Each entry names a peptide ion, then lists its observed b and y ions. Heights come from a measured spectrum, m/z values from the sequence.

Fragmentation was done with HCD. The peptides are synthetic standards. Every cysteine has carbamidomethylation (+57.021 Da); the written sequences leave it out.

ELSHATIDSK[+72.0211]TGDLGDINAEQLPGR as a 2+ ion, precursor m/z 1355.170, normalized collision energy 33
175.119 41 y1
329.193 100 y3
442.277 17 y4
467.225 15 b4
538.262 57 b5
570.336 33 y5
639.310 35 b6
867.421 32 b8
884.458 25 y8
997.543 44 y9
1112.569 13 y10
1282.675 47 y12
1454.723 25 y14
1555.771 24 y15
1957.946 20 y18

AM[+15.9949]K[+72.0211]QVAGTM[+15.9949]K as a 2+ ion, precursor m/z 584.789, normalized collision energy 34
147.113 21 y1
219.080 63 b2
294.148 43 y2
395.196 16 y3
419.196 49 b3
452.217 70 y4
475.752 15 y8²⁺
523.254 94 y5
547.254 19 b4
549.270 10 y9²⁺
622.323 87 y6
750.381 54 y7
950.498 100 y8

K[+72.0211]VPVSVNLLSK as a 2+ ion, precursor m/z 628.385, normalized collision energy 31
147.113 18 y1
234.145 14 y2
300.192 57 b2
347.229 4 y3
397.245 37 b3
460.313 2 y4
478.792 40 y9²⁺
496.313 1 b4
574.356 22 y5
673.424 3 y6
682.413 1 b6
760.456 29 y7
859.525 14 y8
956.578 100 y9
1055.646 8 y10

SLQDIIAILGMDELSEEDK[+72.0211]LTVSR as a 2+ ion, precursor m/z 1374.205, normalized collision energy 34
175.119 84 y1
201.123 35 b2
262.151 34 y2
329.182 56 b3
361.219 17 y3
444.209 100 b4
462.267 37 y4
557.293 57 b5
575.351 15 y5
670.377 27 b6
741.414 64 b7
775.467 82 y6
854.498 13 b8
890.494 19 y7
1019.537 16 y8
1148.579 27 y9
1235.611 53 y10
1348.695 36 y11
1477.738 39 y12
1592.765 25 y13
1723.805 18 y14
1780.827 97 y15
1893.911 56 y16

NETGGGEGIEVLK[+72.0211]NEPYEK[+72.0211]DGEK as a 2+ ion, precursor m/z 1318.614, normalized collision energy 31
147.113 18 y1
244.093 30 b2
276.155 5 y2
333.177 28 y3
345.140 12 b3
402.162 21 b4
448.204 38 y4
459.183 12 b5
516.205 5 b6
645.247 11 b7
648.320 29 y5
702.269 20 b8
740.844 2 y11²⁺
777.362 26 y6
800.378 12 b15²⁺
815.353 25 b9
930.437 1 b17²⁺
940.426 5 y7
944.396 33 b10
967.983 1 y15²⁺
1037.479 100 y8
1043.464 19 b11
1061.015 3 y17²⁺
1089.526 2 y18²⁺
1118.037 5 y19²⁺
1156.548 9 b12
1166.521 33 y9
1197.071 7 y21²⁺
1245.561 2 b22²⁺
1261.593 1 y22²⁺
1280.564 61 y10
1356.664 12 b13
1470.707 4 b14
1480.680 55 y11
1593.764 44 y12
1599.750 8 b15
1692.833 15 y13
1821.875 27 y14
1934.959 1 y15
1991.981 4 y16

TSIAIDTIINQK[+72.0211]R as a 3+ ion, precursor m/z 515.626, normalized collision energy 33
175.119 37 y1
189.087 8 b2
302.171 9 b3
309.172 2 y4²⁺
365.714 4 y5²⁺
373.208 18 b4
375.235 10 y2
486.292 7 b5
503.294 17 y3
601.319 6 b6
617.337 100 y4
702.367 10 b7
730.421 74 y5
843.505 8 y6
944.552 6 y7
1042.578 2 b10
1059.579 7 y8
1172.663 2 y9

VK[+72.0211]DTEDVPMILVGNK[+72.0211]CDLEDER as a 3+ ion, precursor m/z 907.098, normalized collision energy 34
175.119 54 y1
300.192 31 b2
304.162 95 y2
415.219 20 b3
419.188 30 y3
430.206 7 b7²⁺
478.732 47 b8²⁺
516.266 6 b4
544.252 5 b9²⁺
548.231 16 y4
661.315 42 y5
760.336 52 b6
776.342 25 y6
859.404 100 b7
1087.498 33 b9
1200.582 6 b10
1307.553 26 y10

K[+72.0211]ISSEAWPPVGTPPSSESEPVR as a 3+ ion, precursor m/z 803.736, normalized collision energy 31
175.119 7 y1
186.124 1 y3²⁺
201.123 2 b3²⁺
274.187 1 y2
314.207 13 b2
371.240 12 y3
401.239 6 b3
437.719 3 b7²⁺
486.245 8 b8²⁺
494.241 7 y9²⁺
500.283 5 y4
534.772 1 b9²⁺
542.767 100 y10²⁺
584.306 2 b10²⁺
587.315 10 y5
593.291 3 y11²⁺
617.314 3 b5
621.802 1 y12²⁺
671.336 2 y13²⁺
688.351 13 b6
711.867 1 b13²⁺
716.357 3 y6
719.862 3 y14²⁺
760.393 6 b14²⁺
768.389 68 y15²⁺
803.909 16 b15²⁺
861.428 2 y16²⁺
874.430 16 b7
890.421 8 y8
971.483 5 b8
987.474 28 y9
1068.536 2 b9
1084.527 50 y10
1105.042 1 y21²⁺
1167.604 1 b10
1185.575 5 y11
1242.596 18 y12
1325.674 3 b12
1341.664 5 y13
1438.717 10 y14
1519.779 1 b14
1535.770 2 y15

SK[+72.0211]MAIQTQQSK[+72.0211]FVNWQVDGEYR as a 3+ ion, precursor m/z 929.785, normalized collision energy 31
175.119 68 y1
288.155 100 b2
338.182 35 y2
366.191 19 b6²⁺
419.196 41 b3
467.225 4 y3
490.233 57 b4
524.246 77 y4
603.317 19 b5
633.299 6 y10²⁺
639.273 40 y5
688.348 3 b11²⁺
738.342 62 y6
811.416 2 b13²⁺
832.423 4 b7
866.400 39 y7
978.466 1 y15²⁺
1052.480 36 y8
1088.541 12 b9
1166.522 69 y9
1265.591 28 y10
1350.658 1 y21²⁺
1412.659 22 y11
1612.775 6 y12
1699.807 11 y13

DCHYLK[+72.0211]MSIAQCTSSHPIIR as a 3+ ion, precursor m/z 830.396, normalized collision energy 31
175.119 82 y1
201.147 1 y3²⁺
249.674 1 y4²⁺
288.203 18 y2
361.719 1 y6²⁺
401.287 2 y3
413.124 2 b3
455.759 6 y8²⁺
498.340 100 y4
535.774 2 y9²⁺
576.187 1 b4
635.399 19 y5
691.864 1 y12²⁺
722.431 23 y6
790.339 3 b12²⁺
809.463 39 y7
900.958 3 y15²⁺
910.510 31 y8
1107.562 1 y18²⁺
1187.577 1 y19²⁺
1291.581 1 b10

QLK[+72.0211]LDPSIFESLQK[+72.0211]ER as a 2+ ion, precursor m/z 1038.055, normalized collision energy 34
175.119 14 y1
242.150 8 b2
304.162 3 y2
442.266 29 b3
504.278 5 y3
555.350 2 b4
632.336 6 y4
670.377 2 b5
703.370 2 y11²⁺
745.420 2 y5
832.452 13 y6
961.495 11 y7
1108.563 26 y8
1221.647 7 y9
1308.679 6 y10
1405.732 100 y11
1520.759 24 y12
1633.843 15 y13
1833.959 4 y14

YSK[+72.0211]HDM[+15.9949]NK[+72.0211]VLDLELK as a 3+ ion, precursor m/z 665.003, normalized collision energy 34
147.113 53 y1
251.103 9 b2
260.197 61 y2
389.239 11 y3
502.324 40 y4
582.753 29 b8²⁺
617.350 31 y5
703.305 13 b5
730.435 100 y6
829.503 47 y7
850.340 6 b6
964.383 37 b7
1164.499 11 b8